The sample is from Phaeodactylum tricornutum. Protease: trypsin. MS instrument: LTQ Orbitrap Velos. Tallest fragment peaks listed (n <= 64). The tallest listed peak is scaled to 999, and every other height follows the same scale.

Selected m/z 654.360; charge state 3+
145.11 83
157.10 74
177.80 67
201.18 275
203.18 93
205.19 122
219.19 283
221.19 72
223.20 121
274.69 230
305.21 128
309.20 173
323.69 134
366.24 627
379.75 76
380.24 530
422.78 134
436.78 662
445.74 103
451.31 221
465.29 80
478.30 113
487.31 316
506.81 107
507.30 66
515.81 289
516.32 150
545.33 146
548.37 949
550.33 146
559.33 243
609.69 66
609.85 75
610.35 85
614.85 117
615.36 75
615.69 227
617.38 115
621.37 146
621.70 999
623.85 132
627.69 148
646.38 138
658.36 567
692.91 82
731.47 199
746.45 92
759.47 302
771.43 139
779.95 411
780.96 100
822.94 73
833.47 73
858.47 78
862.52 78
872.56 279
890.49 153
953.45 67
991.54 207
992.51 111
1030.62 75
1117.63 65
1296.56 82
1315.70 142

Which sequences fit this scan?
[+304.2054]-RANILTGSES[+79.9663]PK[+304.2054]
ID confidence: 99%

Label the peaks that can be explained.
451.31: y_1, 548.37: y_2, 274.69: y_2^2+, 323.69: b_3^2+, 759.47: b_4, 380.24: b_4^2+, 872.56: b_5, 436.78: b_5^2+, 487.31: b_6^2+, 1030.62: b_7, 515.81: b_7^2+, 559.33: b_8^2+, 623.85: b_9^2+, 617.38: y_3-H3PO4, 309.20: y_3-H3PO4^2+, 833.47: y_5-H3PO4, 890.49: y_6-H3PO4, 445.74: y_6-H3PO4^2+, 991.54: y_7-H3PO4, 478.30: b_6-H2O^2+, 506.81: b_7-H2O^2+, 507.30: b_7-NH3^2+, 550.33: b_8-H2O^2+, 614.85: b_9-H2O^2+, 1315.70: b_10-H3PO4, 658.36: b_10-H3PO4^2+, 621.70: parent-H3PO4^3+, 305.21: cleaved tag

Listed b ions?
b3, b4, b5, b6, b7, b8 and b9.

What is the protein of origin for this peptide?
Myosin D (C6JVY6), residues 1085 to 1096.